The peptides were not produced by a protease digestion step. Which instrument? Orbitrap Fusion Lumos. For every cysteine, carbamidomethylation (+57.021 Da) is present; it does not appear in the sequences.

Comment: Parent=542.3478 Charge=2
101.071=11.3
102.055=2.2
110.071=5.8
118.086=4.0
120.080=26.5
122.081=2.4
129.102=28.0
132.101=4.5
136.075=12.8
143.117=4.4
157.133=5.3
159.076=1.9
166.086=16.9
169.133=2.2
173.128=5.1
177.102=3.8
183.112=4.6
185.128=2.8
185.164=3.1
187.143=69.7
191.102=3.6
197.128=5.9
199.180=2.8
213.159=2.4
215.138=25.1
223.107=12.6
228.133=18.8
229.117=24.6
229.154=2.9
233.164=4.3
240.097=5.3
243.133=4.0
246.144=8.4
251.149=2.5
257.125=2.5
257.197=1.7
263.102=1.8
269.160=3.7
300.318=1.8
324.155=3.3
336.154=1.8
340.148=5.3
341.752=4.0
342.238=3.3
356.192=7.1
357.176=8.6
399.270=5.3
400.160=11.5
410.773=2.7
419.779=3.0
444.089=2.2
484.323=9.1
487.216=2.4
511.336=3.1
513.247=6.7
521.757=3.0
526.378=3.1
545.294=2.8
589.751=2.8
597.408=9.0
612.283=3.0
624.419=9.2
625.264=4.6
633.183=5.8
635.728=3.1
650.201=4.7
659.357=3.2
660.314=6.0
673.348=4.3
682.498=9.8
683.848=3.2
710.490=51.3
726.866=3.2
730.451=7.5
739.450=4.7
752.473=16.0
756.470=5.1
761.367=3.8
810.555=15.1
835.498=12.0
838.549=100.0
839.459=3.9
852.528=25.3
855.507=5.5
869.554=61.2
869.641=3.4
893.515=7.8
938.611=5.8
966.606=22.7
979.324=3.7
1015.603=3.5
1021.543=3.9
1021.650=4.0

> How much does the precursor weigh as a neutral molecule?
Neutral mass: 1082.681 Da; formula: (m/z − 1.00728) × 2.

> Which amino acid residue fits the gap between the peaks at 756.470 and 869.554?
For a gap of 113.084, the match is leucine or isoleucine (L/I), with residue mass 113.084.

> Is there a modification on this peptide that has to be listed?
No, none to report.

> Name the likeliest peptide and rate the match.
TILRLLQQV
Chance of being right: 99%

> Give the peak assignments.
b7 at 838.55, a2 at 187.14, y7 at 869.55, b6 at 710.49, y7-17 at 852.53, b2 at 215.14, y2-17 at 229.12, b8 at 966.61, y2-18 at 228.13, a7 at 810.56, imm. Q at 101.07, a6 at 682.50, b4 at 484.32, b5 at 597.41, y3-17 at 357.18, y2 at 246.14, y3-18 at 356.19, b2-18 at 197.13, a8 at 938.61, y6 at 756.47, y6-17 at 739.45, y1 at 118.09, RLLQ internal at 511.34, b7^2 at 419.78, b7-18^2 at 410.77, QQ internal at 257.13